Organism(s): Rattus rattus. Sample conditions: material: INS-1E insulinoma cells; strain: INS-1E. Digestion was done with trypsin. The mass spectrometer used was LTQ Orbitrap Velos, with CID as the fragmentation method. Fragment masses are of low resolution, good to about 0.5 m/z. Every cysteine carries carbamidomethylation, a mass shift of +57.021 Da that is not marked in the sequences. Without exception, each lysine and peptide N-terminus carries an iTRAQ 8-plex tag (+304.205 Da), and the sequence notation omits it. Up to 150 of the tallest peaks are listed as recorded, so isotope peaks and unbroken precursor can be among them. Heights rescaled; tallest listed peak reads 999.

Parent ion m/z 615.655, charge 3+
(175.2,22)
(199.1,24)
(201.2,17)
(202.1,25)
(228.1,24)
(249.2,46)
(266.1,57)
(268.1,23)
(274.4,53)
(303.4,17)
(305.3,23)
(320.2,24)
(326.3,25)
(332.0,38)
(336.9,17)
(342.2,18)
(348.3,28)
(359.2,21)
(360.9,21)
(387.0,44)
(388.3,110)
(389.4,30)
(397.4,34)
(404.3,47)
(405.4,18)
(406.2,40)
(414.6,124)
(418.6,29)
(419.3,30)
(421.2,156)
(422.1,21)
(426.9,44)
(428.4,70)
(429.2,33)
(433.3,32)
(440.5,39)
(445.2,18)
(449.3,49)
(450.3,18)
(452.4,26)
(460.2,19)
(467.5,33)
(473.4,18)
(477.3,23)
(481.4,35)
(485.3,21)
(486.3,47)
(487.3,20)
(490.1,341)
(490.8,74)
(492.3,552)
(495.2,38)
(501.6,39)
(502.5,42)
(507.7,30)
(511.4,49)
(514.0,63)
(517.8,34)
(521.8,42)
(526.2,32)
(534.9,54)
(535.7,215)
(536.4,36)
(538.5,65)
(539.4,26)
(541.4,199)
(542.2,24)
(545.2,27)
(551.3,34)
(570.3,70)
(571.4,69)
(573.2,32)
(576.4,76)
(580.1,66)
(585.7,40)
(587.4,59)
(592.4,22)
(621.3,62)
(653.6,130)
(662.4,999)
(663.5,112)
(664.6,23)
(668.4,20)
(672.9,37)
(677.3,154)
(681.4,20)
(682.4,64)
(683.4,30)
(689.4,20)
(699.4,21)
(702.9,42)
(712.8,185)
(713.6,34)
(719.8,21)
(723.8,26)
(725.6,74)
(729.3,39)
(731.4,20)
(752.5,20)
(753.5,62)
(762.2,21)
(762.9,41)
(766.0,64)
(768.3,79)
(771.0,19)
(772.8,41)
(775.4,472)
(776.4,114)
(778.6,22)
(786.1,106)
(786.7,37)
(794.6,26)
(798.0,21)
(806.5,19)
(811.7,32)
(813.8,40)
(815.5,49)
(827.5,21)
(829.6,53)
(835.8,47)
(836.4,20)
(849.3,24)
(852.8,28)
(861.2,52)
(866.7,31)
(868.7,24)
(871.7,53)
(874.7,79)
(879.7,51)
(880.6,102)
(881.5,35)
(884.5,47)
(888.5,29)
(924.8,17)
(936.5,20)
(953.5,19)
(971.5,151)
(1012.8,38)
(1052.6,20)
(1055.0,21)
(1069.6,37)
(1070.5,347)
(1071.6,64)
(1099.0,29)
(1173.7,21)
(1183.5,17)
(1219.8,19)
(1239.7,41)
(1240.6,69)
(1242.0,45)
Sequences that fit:
1. TFEECVLGLAM[Oxidation]VR 0.99
Modifications: oxidation on M11
Elemental formula: C73[13C]7H133N20[15N]O24S2
Calculated mass: 1843.9479 Da
Bonds covered: 8 of 12
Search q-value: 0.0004
Protein match: Pre-mRNA-processing factor 39 (Prpf39, D4A5S9)
Precursor neutral mass: 1843.943 Da
Residues the ladder does not order: T1-E3, E4-C5, M11-V12
Assignments: 175.2 is y1; 388.3 is y7²⁺; 421.2 is y3; 422.1 is y3 iso1; 492.3 is y4; 535.7 is b6²⁺; 662.4 is y6; 663.5 is y6 iso1; 677.3 is b9²⁺; 682.4 is b3; 683.4 is b3 iso1; 712.8 is b10²⁺; 775.4 is y7; 776.4 is y7 iso1; 971.5 is b5; 1070.5 is b6; 1071.6 is b6 iso1; 1240.6 is b8